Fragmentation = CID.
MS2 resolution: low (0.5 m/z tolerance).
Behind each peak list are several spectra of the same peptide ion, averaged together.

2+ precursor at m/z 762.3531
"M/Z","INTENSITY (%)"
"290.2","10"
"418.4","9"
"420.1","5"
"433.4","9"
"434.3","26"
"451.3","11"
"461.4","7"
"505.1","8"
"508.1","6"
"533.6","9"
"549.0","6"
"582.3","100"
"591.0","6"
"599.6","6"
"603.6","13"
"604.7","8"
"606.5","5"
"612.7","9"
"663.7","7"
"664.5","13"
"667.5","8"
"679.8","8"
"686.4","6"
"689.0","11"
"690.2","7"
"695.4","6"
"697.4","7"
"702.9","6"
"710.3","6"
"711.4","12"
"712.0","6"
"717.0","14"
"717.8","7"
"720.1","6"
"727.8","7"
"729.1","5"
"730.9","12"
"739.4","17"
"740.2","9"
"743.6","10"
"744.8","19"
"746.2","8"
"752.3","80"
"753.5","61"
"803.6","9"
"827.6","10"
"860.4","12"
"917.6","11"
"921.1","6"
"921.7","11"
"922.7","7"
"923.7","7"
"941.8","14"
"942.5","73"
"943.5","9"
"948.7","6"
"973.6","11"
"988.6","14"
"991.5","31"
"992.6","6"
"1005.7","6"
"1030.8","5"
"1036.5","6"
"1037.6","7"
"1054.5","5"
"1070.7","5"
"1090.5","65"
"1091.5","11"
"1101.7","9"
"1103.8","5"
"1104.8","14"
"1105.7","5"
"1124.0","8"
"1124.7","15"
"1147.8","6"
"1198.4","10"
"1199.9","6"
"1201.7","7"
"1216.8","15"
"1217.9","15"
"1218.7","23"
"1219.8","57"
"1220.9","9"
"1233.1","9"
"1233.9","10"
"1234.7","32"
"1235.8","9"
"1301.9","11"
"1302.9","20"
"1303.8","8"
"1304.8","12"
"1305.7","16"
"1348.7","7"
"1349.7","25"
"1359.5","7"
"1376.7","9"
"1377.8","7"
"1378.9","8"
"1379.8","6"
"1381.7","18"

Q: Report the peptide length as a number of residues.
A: It has 9 residues.

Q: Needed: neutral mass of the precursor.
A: 1522.692 Da; that is (m/z − 1.00728) times 2.

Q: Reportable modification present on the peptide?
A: Yes. Modification(s): an iTRAQ 8-plex tag on the N-terminus.

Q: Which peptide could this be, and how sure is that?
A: (+304.21)-EVMYDYEDR
ID confidence: 99%

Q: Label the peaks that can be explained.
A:
ion	m/z
y2	290.2
b1	434.3
y4	582.3
b3	664.5
y5	697.4
b4	827.6
y6	860.4
b5	942.5
b5 isotope	943.5
y7	991.5
y7 isotope	992.6
y8	1090.5
y8 isotope	1091.5
b7	1234.7
b7 isotope	1235.8
b8	1349.7